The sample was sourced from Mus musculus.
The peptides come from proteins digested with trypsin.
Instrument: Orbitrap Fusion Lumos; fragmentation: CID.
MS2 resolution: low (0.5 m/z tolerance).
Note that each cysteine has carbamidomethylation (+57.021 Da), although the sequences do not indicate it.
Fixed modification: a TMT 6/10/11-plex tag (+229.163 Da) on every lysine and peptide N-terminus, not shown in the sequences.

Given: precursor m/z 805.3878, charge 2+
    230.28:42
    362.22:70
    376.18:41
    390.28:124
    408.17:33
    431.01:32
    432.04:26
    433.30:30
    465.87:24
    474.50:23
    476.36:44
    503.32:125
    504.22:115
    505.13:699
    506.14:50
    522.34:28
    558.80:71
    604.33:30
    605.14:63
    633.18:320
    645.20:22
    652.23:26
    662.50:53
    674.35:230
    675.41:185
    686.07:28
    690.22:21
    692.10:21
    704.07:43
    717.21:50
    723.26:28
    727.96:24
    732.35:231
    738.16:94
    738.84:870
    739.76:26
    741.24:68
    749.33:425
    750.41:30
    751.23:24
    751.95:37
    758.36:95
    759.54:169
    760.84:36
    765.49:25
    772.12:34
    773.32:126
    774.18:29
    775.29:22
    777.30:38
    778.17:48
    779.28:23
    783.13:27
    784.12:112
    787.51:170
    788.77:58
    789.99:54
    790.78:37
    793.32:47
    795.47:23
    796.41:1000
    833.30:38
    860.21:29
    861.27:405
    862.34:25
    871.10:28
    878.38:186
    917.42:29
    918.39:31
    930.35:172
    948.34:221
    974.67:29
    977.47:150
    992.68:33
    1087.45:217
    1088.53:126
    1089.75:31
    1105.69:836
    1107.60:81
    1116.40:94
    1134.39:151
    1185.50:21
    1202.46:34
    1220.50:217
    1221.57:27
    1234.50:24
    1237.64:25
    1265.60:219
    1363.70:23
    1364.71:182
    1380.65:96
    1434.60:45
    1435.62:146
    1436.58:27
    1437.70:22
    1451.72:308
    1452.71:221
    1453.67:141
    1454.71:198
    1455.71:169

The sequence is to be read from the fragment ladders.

The 2+ precursor at m/z 805.3878 corresponds to a neutral mass of 1608.761 Da.

y series, C-terminal residue first, counted from water plus a proton (19.018):
y? 476.36: +457.34 = an unresolved gap
y? 749.33: +272.97 = perhaps C(+57.02) + L/I, or S + W (order unknown)
y? 878.38: +129.05 = E
y? 977.47: +99.09 = V
y? 1105.69: +128.22 = Q
y? 1220.50: +114.81 = D
Last y -> MH+ (whole peptide): 389.27 = C(+57.02) with the terminal +229.16

Starting from a proton (1.007), the b series reads from the N-terminus:
b1 390.28: +389.27 = C(+57.02) with the terminal +229.16
b2 505.13: +114.85 = D
b3 633.18: +128.05 = Q
b4 732.35: +99.17 = V
b5 861.27: +128.92 = E
b6 948.34: +87.07 = S
b7 1134.39: +186.05 = W
b8 1265.60: +131.21 = M
b9 1364.71: +99.11 = V
b10 1435.62: +70.91 = A
Final b -> MH+ less water: 156.14 = R

Spectrum assigned to CDQVESWMVAR (calc. 1608.759 Da).

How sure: 99%
Interpreted peaks:
| m/z | ion |
|---|---|
| 362.22 | a(1) |
| 390.28 | b(1) |
| 476.36 | y(4) |
| 505.13 | b(2) |
| 506.14 | b(2) isotope |
| 605.14 | a(3) |
| 633.18 | b(3) |
| 645.20 | y(5)-NH3 |
| 732.35 | b(4) |
| 749.33 | y(6) |
| 750.41 | y(6) isotope |
| 796.41 | parent-H2O++ |
| 861.27 | b(5) |
| 862.34 | b(5) isotope |
| 878.38 | y(7) |
| 930.35 | b(6)-H2O |
| 948.34 | b(6) |
| 977.47 | y(8) |
| 1087.45 | y(9)-H2O |
| 1088.53 | y(9)-H2O isotope |
| 1105.69 | y(9) |
| 1116.40 | b(7)-H2O |
| 1134.39 | b(7) |
| 1202.46 | y(10)-H2O |
| 1220.50 | y(10) |
| 1221.57 | y(10) isotope |
| 1265.60 | b(8) |
| 1364.71 | b(9) |
| 1435.62 | b(10) |
| 1436.58 | b(10) isotope |